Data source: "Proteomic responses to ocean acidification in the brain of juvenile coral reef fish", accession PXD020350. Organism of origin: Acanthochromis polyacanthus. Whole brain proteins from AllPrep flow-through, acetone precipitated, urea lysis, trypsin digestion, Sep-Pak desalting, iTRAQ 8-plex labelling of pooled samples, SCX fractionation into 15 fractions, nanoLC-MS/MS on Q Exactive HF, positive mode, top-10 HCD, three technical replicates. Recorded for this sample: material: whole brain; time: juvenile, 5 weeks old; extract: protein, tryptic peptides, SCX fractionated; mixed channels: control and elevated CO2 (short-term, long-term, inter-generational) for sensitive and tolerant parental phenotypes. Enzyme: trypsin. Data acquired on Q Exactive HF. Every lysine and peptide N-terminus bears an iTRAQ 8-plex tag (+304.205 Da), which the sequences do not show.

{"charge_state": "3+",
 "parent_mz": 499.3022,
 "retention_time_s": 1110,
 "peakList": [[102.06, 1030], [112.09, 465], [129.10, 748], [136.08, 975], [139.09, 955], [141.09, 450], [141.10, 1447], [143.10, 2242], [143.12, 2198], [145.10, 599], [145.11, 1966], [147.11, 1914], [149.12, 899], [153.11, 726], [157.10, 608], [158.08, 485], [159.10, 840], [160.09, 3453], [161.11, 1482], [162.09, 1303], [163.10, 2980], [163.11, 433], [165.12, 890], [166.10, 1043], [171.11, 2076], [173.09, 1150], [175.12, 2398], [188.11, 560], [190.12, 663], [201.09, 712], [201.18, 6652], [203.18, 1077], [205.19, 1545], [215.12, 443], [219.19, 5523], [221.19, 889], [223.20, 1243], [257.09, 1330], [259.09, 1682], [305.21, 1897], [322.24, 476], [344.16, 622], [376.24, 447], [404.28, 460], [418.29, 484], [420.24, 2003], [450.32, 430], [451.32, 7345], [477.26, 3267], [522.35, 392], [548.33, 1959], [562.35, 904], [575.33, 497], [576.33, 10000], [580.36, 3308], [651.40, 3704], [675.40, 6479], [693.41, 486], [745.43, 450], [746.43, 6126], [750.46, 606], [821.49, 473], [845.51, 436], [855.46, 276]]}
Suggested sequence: DGVVAVAEK
Confidence in the match: high
PTMs: only the fixed ones; Monoisotopic mass: 1494.8867 Da; Precursor error: -1.3 ppm; Intensity explained: 51%; Backbone bonds with an ion: 8 of 8; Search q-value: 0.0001; Observed mass: 1494.885 Da; Residues whose order the peaks leave open: none
Ions assigned:
102.06 immonium E
129.10 int(GV-CO)
143.12 int(VA-CO)
157.10 int(GV)
171.11 int(VA)
173.09 int(AE-CO)
201.09 int(AE)
305.21 cleaved tag
420.24 b1
451.32 y1
477.26 b2
548.33 a3
562.35 y2-H2O
576.33 b3
580.36 y2
651.40 y3
675.40 b4
746.43 b5
750.46 y4
845.51 b6